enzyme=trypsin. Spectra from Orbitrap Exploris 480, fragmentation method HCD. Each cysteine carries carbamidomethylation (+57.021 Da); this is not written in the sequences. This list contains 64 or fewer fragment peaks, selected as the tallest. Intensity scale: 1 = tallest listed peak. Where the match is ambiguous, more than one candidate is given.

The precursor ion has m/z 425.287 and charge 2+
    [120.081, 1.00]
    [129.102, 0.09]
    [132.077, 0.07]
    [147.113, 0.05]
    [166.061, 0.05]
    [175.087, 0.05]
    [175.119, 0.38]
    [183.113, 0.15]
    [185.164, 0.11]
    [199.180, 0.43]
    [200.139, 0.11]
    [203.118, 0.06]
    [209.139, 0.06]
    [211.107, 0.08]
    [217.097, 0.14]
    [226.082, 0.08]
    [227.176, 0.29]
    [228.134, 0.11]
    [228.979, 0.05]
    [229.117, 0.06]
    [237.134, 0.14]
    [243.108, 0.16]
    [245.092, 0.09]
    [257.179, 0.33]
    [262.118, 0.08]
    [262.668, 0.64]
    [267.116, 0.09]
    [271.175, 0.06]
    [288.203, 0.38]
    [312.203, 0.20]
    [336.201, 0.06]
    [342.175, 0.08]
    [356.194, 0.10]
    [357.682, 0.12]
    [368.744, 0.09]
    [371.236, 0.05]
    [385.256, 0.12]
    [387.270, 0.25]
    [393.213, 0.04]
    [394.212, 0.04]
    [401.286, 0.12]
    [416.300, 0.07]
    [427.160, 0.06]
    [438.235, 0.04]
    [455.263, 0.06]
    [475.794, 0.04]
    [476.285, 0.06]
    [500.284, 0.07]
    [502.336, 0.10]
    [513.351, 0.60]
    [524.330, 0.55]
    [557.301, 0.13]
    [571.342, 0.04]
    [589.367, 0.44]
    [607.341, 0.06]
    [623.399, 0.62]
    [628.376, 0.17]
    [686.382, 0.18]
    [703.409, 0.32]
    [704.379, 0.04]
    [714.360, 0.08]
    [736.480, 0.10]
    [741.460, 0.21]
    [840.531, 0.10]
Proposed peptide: LLVHVLR (0.98)
Formula: C40H72N12O8
Calculated mass: 848.5596 Da
Intensity explained: 38%
Backbone bonds with an ion: 6 of 6
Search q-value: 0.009
Order not fixed by the main ion series: none
Marked peaks:
175.119	y1
199.180	a2
227.176	b2
262.668	y4 2+
271.175	y2-NH3
288.203	y2
312.203	y5 2+
336.201	internal-VHV
368.744	y6 2+
387.270	y3
524.330	y4
623.399	y5
736.480	y6